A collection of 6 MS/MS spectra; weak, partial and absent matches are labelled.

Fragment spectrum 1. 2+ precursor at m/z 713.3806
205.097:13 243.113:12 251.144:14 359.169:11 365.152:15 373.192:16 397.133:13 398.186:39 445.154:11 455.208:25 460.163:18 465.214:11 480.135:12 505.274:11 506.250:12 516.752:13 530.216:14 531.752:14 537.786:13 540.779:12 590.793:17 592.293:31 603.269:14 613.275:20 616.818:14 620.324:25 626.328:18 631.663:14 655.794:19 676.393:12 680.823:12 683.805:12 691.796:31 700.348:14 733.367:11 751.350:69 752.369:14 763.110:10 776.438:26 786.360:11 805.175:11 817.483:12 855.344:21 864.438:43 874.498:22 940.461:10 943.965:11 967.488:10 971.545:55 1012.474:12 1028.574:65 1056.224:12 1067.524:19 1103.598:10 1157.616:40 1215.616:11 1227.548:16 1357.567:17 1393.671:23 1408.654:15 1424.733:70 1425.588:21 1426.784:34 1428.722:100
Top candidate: [Delta:H(2)C(2)]-LEEGPPTSTVLTR
Assignment confidence: 40%
Other contenders: n/a
Labelled peaks: 251.144 (b2-H2O) | 398.186 (b3) | 455.208 (b4) | 676.393 (y6) | 874.498 (y8) | 971.545 (y9) | 1028.574 (y10) | 1157.616 (y11)

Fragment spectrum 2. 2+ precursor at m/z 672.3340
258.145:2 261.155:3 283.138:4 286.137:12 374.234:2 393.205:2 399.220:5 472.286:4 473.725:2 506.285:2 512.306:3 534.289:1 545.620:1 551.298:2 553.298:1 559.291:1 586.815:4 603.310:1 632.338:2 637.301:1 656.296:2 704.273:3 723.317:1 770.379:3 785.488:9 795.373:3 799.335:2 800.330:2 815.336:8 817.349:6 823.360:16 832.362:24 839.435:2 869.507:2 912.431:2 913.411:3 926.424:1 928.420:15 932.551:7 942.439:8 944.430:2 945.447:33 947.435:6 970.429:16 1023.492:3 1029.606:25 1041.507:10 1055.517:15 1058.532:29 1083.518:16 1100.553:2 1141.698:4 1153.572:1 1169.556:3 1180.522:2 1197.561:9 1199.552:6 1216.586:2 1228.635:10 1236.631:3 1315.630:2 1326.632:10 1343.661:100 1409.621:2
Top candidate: DGIILC[Carbamidomethyl]EFINK, carrying a sodium ion in place of a proton (+21.982 Da) at an undetermined site
Assignment confidence: 90%
Other contenders: n/a
Labelled peaks: 258.145 (a3) | 261.155 (y2) | 286.137 (b3) | 374.234 (y3) | 399.220 (b4) | 512.306 (b5) | 815.336 (y6-NH3) | 823.360 (b7) | 832.362 (y6) | 928.420 (y7-NH3) | 942.439 (a8) | 945.447 (y7) | 970.429 (b8) | 1041.507 (y8-NH3) | 1055.517 (a9) | 1058.532 (y8) | 1083.518 (b9) | 1169.556 (a10) | 1180.522 (b10-NH3) | 1197.561 (b10) | 1228.635 (y10) | 1343.661 (precursor)

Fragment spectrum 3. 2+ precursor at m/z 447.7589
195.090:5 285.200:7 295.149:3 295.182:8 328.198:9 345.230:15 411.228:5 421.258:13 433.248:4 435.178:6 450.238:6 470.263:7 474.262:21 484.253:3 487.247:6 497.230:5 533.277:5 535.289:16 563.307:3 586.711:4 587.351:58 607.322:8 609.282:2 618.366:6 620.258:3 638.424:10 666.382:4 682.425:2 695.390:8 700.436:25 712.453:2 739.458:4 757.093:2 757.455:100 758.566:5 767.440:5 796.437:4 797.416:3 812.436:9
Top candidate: HGILEGIR
Assignment confidence: 99%
Other contenders: n/a
Labelled peaks: 195.090 (b2) | 328.198 (y3-NH3) | 345.230 (y3) | 421.258 (b4) | 474.262 (y4) | 587.351 (y5) | 607.322 (b6) | 682.425 (y6-H2O) | 700.436 (y6) | 739.458 (y7-H2O) | 757.455 (y7)

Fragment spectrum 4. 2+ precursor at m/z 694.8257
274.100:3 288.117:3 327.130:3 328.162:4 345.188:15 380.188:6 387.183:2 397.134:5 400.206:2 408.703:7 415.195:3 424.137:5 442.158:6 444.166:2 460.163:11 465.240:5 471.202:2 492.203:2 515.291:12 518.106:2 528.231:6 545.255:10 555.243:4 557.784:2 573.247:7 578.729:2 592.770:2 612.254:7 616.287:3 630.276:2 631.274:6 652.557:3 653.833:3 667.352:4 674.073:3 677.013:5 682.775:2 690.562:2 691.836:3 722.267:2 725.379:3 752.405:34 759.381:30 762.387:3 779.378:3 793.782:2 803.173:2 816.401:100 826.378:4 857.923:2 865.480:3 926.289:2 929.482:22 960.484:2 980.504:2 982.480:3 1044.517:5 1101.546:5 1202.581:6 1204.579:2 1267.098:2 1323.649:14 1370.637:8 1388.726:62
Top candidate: GETGDIGPM[Oxidation]GLP[Oxidation]GR
Assignment confidence: 60%
Other contenders: GETGDIGP[Oxidation]MGLP[Oxidation]GR (15%)
Too few site-determining ions to place the modification firmly.
Labelled peaks, assuming the first: 274.100 (int. TGD) | 288.117 (b3) | 327.130 (b4-H2O) | 328.162 (y3-NH3) | 345.188 (y3) | 380.188 (y7++) | 387.183 (int. TGDI) | 408.703 (y8++) | 442.158 (b5-H2O) | 460.163 (b5) | 465.240 (y9++) | 515.291 (y5) | 545.255 (a6) | 555.243 (b6-H2O) | 573.247 (b6) | 612.254 (b7-H2O) | 630.276 (b7) | 752.405 (y8-CH4SO) | 759.381 (y7) | 816.401 (y8) | 865.480 (y9-CH4SO) | 929.482 (y9) | 980.504 (y10-CH4SO) | 1044.517 (y10) | 1101.546 (y11) | 1202.581 (y12)

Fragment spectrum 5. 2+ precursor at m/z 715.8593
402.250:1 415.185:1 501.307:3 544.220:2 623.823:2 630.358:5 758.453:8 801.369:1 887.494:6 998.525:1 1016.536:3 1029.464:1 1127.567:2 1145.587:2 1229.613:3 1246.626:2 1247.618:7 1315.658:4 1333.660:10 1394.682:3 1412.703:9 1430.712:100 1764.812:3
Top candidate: PSTEEEKEVGGLR
Assignment confidence: 99%
Other contenders: n/a
Labelled peaks: 402.250 (y4) | 415.185 (b4) | 501.307 (y5) | 544.220 (b5) | 623.823 (y11++) | 630.358 (y6) | 758.453 (y7) | 801.369 (b7) | 887.494 (y8) | 998.525 (y9-H2O) | 1016.536 (y9) | 1029.464 (b9) | 1127.567 (y10-H2O) | 1145.587 (y10) | 1229.613 (y11-NH3) | 1246.626 (y11) | 1315.658 (y12-H2O) | 1333.660 (y12) | 1430.712 (precursor)

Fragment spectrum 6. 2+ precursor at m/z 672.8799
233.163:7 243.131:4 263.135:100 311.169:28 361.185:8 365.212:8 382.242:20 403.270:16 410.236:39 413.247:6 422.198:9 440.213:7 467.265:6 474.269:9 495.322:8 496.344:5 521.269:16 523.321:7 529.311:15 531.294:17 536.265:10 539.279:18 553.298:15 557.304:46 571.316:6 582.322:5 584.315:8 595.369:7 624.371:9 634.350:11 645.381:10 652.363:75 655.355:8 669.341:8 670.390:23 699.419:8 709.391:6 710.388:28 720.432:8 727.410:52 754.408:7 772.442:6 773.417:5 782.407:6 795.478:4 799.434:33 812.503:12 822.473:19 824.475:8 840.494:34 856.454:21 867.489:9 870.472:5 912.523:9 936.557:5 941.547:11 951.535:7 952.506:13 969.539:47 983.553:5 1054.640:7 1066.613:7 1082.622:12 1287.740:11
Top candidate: LEPVNVFLGIPF
Assignment confidence: 99%
Other contenders: n/a
Labelled peaks: 243.131 (b2) | 263.135 (y2) | 311.169 (int. PVN) | 361.185 (int. NVF) | 410.236 (int. PVNV) | 440.213 (int. EPVN) | 474.269 (int. NVFL) | 536.265 (b5-NH3) | 553.298 (b5) | 557.304 (int. PVNVF) | 624.371 (a6) | 634.350 (b6-H2O) | 652.363 (b6) | 670.390 (int. PVNVFL) | 782.407 (b7-NH3) | 799.434 (b7) | 912.523 (b8) | 941.547 (a9) | 951.535 (b9-H2O) | 952.506 (b9-NH3) | 969.539 (b9) | 1082.622 (b10)

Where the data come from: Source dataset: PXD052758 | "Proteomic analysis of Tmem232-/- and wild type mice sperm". Source species: Mus musculus. Enzyme: trypsin. Instrument = timsTOF Pro. Fragment peaks have been charge-reduced to 1+ wherever their charge could be determined.